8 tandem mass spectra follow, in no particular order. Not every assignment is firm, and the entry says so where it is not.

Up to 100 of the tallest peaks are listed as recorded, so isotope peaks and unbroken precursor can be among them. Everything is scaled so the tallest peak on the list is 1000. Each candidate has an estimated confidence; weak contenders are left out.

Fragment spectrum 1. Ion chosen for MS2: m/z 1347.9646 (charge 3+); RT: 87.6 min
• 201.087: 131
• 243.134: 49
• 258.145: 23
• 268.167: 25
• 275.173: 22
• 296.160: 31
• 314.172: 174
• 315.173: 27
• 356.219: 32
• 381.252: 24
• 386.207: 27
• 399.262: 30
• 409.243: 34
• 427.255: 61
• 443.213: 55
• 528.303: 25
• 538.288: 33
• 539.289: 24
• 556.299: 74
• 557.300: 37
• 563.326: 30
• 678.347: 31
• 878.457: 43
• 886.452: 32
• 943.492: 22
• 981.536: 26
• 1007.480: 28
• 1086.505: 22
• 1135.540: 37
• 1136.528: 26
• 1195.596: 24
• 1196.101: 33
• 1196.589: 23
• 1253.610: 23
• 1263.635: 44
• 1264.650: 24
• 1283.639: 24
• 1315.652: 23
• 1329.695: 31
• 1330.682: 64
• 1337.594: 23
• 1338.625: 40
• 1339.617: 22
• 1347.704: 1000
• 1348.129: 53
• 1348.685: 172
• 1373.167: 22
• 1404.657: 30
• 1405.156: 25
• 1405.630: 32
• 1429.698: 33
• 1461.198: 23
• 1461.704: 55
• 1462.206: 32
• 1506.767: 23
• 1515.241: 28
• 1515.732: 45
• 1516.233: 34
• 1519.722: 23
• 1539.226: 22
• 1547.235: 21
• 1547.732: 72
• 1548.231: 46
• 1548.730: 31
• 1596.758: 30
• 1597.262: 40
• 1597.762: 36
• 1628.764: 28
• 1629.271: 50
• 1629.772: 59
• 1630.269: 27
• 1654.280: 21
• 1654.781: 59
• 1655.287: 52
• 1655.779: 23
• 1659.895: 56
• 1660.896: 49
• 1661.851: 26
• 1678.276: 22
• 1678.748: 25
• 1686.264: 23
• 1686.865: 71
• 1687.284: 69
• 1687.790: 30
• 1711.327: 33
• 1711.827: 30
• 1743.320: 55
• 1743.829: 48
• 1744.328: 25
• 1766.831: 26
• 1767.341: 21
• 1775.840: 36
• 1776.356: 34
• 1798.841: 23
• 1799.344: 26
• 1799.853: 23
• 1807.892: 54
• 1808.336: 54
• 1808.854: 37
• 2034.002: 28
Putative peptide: EALIEIDYGDLC[Propionamide]EDLKDAQAEEEIKQEM[Oxidation]NTLQQK at M+2
Estimated probability: 90%
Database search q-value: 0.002
Protein: Structural maintenance of chromosomes protein 1A (SMC1A, Q14683)
Position in protein: 976-1009
Identified fragments: 275.173: y2+, 878.457: y7+, 1007.480: y8+, 1135.540: y9+, 1263.635: y10+, 2034.002: y17+, 1195.596: y20++, 1404.657: y23++, 1461.198: y24++, 1547.235: y26++, 1628.764: y27++, 1686.264: y28++, 201.087: b2+, 314.172: b3+, 427.255: b4+, 556.299: b5+, 258.145: y2-NH3+, 386.207: y3-NH3+, 943.492: y8-CH4SO+, 1596.758: y27-CH4SO++, 1654.280: y28-CH4SO++, 1798.841: y30-NH3++, 296.160: b3-H2O+, 409.243: b4-H2O+, 538.288: b5-H2O+, 399.262: a4+, 528.303: a5+, 356.219: int(LIE), 315.173: b3+ isotope, 539.289: b5-H2O+ isotope, 557.300: b5+ isotope, 1196.101: y20++ isotope, 1264.650: y10+ isotope, 1405.156: y23++ isotope, 1461.704: y24++ isotope, 1462.206: y24++ 2nd isotope, 1547.732: y26++ isotope, 1548.231: y26++ 2nd isotope, 1548.730: y26++ 3rd isotope, 1597.262: y27-CH4SO++ isotope, 1597.762: y27-CH4SO++ 2nd isotope, 1629.271: y27++ isotope, 1629.772: y27++ 2nd isotope, 1630.269: y27++ 3rd isotope, 1654.781: y28-CH4SO++ isotope, 1655.287: y28-CH4SO++ 2nd isotope, 1655.779: y28-CH4SO++ 3rd isotope, 1799.344: y30-NH3++ isotope, 1799.853: y30-NH3++ 2nd isotope

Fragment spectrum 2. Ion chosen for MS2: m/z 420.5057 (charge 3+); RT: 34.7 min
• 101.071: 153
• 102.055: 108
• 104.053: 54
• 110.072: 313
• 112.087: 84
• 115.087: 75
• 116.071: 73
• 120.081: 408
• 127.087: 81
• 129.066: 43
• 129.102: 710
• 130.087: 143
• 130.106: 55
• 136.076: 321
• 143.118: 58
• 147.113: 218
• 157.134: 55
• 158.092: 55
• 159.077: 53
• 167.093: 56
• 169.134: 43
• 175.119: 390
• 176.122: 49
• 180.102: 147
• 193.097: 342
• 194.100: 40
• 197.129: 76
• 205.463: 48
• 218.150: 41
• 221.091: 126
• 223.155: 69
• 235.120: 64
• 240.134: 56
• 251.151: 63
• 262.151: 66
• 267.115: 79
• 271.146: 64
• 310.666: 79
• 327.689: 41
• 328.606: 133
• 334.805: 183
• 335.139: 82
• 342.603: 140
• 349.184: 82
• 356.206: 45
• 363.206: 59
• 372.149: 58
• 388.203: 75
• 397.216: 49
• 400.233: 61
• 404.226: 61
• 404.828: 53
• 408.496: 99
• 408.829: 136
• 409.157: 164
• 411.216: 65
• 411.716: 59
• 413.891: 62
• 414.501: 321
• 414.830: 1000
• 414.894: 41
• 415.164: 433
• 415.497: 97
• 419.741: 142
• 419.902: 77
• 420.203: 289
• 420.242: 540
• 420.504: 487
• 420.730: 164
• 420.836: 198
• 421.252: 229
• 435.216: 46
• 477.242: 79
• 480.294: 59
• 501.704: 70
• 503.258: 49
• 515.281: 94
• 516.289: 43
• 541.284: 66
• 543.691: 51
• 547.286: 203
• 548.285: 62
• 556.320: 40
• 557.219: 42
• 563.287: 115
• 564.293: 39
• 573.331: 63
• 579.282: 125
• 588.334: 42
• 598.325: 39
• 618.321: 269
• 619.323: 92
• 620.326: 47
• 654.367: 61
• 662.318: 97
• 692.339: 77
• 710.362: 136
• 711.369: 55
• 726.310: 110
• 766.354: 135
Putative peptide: QEMQEVQSSR with a calcium ion in place of two protons (+37.947 Da); the site is not settled
Estimated probability: 65%
Identified fragments: 175.119: y1+, 262.151: y2+, 349.184: y3+, 477.242: y4+, 372.149: y6++, 501.704: y8++, 334.805: y8+++, 158.092: y1-NH3+, 557.219: y9-H2O++, 101.071: a1+, 414.501: precursor-H2O+++, 414.830: precursor-NH3+++, 420.504: precursor+++, 102.055: imm. E, 104.053: imm. M, 112.087: imm. R-NH3, 176.122: y1+ isotope, 335.139: y8+++ isotope, 415.164: precursor-NH3+++ isotope, 415.497: precursor-NH3+++ 2nd isotope, 420.836: precursor+++ isotope

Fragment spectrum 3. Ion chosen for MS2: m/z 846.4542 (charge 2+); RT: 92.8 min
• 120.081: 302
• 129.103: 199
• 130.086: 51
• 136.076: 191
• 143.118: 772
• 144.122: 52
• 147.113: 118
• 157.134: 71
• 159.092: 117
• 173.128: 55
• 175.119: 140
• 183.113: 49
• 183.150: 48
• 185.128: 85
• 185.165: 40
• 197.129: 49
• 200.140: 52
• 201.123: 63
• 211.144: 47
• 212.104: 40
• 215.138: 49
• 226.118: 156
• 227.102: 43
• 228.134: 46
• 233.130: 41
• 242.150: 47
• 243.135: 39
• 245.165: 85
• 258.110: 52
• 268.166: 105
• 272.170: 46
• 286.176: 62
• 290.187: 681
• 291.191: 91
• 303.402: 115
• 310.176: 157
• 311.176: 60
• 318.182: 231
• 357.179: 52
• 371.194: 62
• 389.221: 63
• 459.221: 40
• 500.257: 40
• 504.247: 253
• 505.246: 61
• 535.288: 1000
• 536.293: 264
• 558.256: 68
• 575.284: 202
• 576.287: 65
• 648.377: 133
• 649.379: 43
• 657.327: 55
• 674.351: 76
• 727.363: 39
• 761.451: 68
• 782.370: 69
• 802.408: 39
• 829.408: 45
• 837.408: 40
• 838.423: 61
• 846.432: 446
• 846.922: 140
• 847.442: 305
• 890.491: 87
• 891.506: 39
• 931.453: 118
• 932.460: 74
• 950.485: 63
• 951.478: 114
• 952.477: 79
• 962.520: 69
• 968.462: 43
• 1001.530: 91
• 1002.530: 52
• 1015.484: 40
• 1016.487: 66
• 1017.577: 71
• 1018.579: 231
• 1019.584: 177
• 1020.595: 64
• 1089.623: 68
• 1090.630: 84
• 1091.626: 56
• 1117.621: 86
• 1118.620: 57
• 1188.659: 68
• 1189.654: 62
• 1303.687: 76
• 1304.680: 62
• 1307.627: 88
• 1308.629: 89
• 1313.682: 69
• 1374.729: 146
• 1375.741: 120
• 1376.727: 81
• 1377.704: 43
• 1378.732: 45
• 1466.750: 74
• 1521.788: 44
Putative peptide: [Carbamidomethyl]-LFADAVQELLPQYK
Estimated probability: 85%
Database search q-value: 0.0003
Protein: DNA replication licensing factor MCM7 (MCM7, P33993)
Position in protein: 76-89
Identified fragments: 147.113: y1+, 310.176: y2+, 535.288: y4+, 648.377: y5+, 761.451: y6+, 890.491: y7+, 1117.621: y9+, 1188.659: y10+, 1303.687: y11+, 1374.729: y12+, 1521.788: y13+, 318.182: b2+, 389.221: b3+, 504.247: b4+, 575.284: b5+, 674.351: b6+, 802.408: b7+, 931.453: b8+, 129.103: y1-H2O+, 130.086: y1-NH3+, 1001.530: y8-NH3+, 143.118: a1+, 290.187: a2+, 183.150: int(LP-CO), 200.140: int(VQ-CO), 211.144: int(LP), 215.138: int(EL-CO), 226.118: int(PQ), 228.134: int(VQ), 243.135: int(EL), 258.110: int(QE), 357.179: int(VQE), 371.194: int(QEL), 120.081: imm. F, 136.076: imm. Y, 144.122: a1+ isotope, 291.191: a2+ isotope, 311.176: y2+ isotope, 505.246: b4+ isotope, 536.293: y4+ isotope, 576.287: b5+ isotope, 649.379: y5+ isotope, 932.460: b8+ isotope, 1002.530: y8-NH3+ isotope, 1118.620: y9+ isotope, 1189.654: y10+ isotope, 1304.680: y11+ isotope, 1375.741: y12+ isotope

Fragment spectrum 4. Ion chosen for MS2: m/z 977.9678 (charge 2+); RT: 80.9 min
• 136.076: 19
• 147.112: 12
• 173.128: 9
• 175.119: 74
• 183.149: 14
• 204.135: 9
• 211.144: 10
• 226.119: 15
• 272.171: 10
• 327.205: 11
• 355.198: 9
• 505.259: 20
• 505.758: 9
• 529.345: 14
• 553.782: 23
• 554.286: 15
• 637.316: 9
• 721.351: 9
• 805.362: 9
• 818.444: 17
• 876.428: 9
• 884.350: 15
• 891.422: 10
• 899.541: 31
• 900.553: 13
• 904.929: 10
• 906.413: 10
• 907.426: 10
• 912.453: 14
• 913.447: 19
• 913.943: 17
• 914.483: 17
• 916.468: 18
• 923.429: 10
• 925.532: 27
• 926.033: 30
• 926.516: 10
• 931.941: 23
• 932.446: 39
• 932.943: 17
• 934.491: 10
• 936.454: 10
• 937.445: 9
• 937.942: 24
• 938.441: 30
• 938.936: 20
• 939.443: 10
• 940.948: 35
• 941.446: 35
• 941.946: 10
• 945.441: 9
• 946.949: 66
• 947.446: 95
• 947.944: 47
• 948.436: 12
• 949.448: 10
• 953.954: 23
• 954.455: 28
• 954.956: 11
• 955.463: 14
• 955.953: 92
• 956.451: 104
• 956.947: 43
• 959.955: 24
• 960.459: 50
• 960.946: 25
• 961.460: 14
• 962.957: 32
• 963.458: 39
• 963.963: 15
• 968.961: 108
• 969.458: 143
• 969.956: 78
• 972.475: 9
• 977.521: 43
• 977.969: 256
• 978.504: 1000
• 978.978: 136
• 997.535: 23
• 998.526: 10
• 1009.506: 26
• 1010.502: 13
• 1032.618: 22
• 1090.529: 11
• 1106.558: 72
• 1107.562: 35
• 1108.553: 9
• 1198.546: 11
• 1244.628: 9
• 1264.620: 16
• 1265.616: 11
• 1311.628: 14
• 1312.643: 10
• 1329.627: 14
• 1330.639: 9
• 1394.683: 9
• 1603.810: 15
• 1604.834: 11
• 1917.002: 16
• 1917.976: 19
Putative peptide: no peptide assigned

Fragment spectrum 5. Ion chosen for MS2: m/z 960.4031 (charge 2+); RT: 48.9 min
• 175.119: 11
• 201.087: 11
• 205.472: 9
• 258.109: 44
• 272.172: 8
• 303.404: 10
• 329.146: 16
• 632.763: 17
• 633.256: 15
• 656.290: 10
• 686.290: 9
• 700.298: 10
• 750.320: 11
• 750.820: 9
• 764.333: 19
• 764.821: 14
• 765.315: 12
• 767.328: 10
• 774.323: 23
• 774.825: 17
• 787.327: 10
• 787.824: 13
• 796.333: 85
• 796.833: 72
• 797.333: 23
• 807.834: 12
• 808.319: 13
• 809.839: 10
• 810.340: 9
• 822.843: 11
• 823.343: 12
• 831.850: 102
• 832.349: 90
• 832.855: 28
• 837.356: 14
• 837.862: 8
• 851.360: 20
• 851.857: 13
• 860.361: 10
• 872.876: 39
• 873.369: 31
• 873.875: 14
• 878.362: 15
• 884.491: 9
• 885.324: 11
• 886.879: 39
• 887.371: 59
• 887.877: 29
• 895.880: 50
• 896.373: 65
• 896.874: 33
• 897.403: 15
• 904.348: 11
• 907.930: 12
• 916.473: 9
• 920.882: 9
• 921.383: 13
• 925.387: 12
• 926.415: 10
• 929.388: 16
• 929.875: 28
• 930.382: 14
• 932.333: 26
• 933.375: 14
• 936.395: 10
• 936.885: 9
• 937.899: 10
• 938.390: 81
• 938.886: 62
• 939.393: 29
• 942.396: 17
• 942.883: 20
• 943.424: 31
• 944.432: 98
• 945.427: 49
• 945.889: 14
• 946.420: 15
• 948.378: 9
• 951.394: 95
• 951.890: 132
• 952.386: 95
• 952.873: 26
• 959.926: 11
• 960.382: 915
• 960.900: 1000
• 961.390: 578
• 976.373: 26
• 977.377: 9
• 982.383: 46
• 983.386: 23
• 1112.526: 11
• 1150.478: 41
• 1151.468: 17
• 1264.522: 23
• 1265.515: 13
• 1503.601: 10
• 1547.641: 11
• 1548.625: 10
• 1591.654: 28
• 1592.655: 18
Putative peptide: unassigned

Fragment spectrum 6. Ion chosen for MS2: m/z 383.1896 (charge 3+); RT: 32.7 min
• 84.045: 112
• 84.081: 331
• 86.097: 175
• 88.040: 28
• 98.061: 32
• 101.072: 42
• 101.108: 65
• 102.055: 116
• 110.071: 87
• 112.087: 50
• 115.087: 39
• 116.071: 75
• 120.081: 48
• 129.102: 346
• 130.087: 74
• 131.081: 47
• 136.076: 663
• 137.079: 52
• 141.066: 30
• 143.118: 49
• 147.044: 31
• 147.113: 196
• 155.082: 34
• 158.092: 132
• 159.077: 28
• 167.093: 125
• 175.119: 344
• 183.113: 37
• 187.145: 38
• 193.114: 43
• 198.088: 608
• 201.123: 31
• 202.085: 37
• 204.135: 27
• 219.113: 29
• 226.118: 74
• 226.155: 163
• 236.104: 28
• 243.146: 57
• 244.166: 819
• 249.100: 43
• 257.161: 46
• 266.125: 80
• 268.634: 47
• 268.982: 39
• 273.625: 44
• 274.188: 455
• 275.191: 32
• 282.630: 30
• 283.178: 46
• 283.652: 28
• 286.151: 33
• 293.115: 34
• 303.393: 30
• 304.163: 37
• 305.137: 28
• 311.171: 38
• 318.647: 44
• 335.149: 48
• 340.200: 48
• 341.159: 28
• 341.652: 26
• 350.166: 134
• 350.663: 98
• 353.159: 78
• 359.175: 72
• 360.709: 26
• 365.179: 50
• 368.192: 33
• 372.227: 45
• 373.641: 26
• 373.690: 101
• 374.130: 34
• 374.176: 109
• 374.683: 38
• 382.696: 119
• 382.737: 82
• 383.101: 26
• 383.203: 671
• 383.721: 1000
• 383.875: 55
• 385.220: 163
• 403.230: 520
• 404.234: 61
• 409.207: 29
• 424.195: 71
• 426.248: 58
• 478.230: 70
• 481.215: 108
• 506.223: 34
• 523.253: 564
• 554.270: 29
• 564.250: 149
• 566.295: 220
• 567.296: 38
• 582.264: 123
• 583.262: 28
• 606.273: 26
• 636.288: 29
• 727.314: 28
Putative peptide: [Carbamidomethyl]-SAHAGTYEVR
Estimated probability: 75%
Identified fragments: 175.119: y1+, 274.188: y2+, 403.230: y3+, 566.295: y4+, 283.652: y4++, 353.159: b3+, 424.195: b4+, 481.215: b5+, 582.264: b6+, 158.092: y1-NH3+, 257.161: y2-NH3+, 385.220: y3-H2O+, 193.114: y3-H2O++, 198.088: b2-H2O+, 335.149: b3-H2O+, 564.250: b6-H2O+, 282.630: b6-H2O++, 727.314: b7-H2O+, 554.270: a6+, 131.081: int(GT-CO), 141.066: int(GT-H2O), 159.077: int(GT), 266.125: int(HAG), 293.115: int(YE), 84.045: imm. E-H2O, 102.055: imm. E, 110.071: imm. H, 112.087: imm. R-NH3, 136.076: imm. Y, 137.079: imm. Y isotope, 275.191: y2+ isotope, 404.234: y3+ isotope, 567.296: y4+ isotope

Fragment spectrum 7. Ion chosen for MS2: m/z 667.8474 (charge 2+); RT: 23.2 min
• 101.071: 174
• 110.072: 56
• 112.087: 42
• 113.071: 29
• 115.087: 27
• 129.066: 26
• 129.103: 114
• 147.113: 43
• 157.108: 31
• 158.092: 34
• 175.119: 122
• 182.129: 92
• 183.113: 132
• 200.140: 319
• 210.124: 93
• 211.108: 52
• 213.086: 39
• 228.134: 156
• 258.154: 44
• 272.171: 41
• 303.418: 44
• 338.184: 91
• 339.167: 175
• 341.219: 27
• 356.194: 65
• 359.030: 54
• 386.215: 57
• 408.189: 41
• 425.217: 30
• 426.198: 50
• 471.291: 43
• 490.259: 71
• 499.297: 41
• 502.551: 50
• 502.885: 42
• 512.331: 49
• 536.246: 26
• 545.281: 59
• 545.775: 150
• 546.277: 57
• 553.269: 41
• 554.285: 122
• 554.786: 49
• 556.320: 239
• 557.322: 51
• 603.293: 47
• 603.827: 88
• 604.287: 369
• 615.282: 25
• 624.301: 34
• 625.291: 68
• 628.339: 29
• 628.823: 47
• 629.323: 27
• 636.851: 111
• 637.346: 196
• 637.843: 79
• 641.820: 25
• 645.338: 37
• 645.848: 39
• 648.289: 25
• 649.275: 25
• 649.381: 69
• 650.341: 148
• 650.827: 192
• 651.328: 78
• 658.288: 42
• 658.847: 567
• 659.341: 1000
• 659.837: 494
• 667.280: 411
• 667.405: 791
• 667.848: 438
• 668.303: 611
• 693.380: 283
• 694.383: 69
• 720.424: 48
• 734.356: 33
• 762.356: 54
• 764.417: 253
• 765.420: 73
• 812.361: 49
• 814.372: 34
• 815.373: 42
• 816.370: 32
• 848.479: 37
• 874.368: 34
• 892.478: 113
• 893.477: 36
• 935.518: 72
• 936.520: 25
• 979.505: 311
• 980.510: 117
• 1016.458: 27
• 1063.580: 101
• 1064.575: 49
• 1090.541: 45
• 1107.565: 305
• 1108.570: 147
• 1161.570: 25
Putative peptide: QVQEQVAQRAR plus a sodium ion in place of a proton (+21.982 Da), site not determined
Estimated probability: 90%
Protein: Spectrin beta chain, non-erythrocytic 5 (SPTBN5, Q9NRC6)
Position in protein: 1086-1096
Identified fragments: 175.119: y1+, 979.505: y8+, 490.259: y8++, 1107.565: y9+, 554.285: y9++, 603.827: y10++, 228.134: b2+, 356.194: b3+, 734.356: b6+, 545.281: b9++, 157.108: y1-H2O+, 158.092: y1-NH3+, 1090.541: y9-NH3+, 545.775: y9-NH3++, 210.124: b2-H2O+, 211.108: b2-NH3+, 338.184: b3-H2O+, 339.167: b3-NH3+, 101.071: a1+, 200.140: a2+, 658.847: precursor-H2O++, 659.341: precursor-NH3++, 667.848: precursor++, 112.087: imm. R-NH3, 546.277: y9-NH3++ isotope, 554.786: y9++ isotope, 659.837: precursor-NH3++ isotope, 980.510: y8+ isotope, 1108.570: y9+ isotope

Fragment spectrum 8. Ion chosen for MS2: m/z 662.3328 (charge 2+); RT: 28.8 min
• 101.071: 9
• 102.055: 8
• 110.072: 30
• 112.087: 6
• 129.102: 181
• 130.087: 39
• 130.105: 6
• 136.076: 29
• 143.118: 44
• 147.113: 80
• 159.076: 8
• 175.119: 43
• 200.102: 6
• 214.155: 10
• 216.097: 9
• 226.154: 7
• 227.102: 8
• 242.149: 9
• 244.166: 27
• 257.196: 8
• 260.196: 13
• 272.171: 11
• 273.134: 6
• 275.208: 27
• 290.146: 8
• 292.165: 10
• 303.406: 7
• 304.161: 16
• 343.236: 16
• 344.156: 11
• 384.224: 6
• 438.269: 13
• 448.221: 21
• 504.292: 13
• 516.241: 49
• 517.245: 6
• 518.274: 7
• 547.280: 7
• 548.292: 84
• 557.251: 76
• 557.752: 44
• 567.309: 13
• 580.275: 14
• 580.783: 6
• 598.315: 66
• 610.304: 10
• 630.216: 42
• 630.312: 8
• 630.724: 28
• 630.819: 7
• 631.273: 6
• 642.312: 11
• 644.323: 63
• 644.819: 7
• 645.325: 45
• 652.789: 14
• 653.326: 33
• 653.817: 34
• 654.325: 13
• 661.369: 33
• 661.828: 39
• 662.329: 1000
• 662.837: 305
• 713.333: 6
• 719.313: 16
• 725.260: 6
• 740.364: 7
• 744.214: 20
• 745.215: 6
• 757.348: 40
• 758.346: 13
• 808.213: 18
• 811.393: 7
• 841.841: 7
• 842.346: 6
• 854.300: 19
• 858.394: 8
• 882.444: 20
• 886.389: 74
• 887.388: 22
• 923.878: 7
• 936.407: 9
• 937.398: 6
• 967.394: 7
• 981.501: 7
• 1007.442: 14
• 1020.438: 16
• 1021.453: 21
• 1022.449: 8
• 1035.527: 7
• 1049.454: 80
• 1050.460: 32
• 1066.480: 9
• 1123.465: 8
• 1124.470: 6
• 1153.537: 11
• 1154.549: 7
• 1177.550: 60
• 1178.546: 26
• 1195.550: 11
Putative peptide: [Carbamidomethyl]-IADREDEYKK
Estimated probability: 85%
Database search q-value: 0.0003
Protein: Splicing factor 3B subunit 1 (SF3B1, O75533)
Position in protein: 112-121
Identified fragments: 147.113: y1+, 275.208: y2+, 438.269: y3+, 567.309: y4+, 811.393: y6+, 1153.537: y9+, 242.149: b2+, 642.312: b5+, 757.348: b6+, 886.389: b7+, 1049.454: b8+, 1177.550: b9+, 129.102: y1-H2O+, 130.087: y1-NH3+, 257.196: y2-H2O+, 580.275: b9-H2O++, 143.118: a1+, 214.155: a2+, 858.394: a7+, 1021.453: a8+, 653.326: precursor-H2O++, 653.817: precursor-NH3++, 662.329: precursor++, 102.055: imm. E, 112.087: imm. R-NH3, 136.076: imm. Y, 130.105: y1-H2O+ isotope, 758.346: b6+ isotope, 887.388: b7+ isotope, 1022.449: a8+ isotope, 1050.460: b8+ isotope, 1154.549: y9+ isotope, 1178.546: b9+ isotope

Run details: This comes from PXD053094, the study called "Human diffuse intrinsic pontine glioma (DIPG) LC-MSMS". Sample from Homo sapiens. Whole-cell lysates of DIPG cells immunoprecipitated with anti-Flag affinity gel, eluates run on SDS-PAGE, Coomassie-stained bands excised, in-gel digested and analysed by LC-MS/MS on a Q Exactive HF; database search against human UniProt at 1% FDR. The proteins underwent trypsin digestion. These are HCD spectra acquired on Q Exactive HF.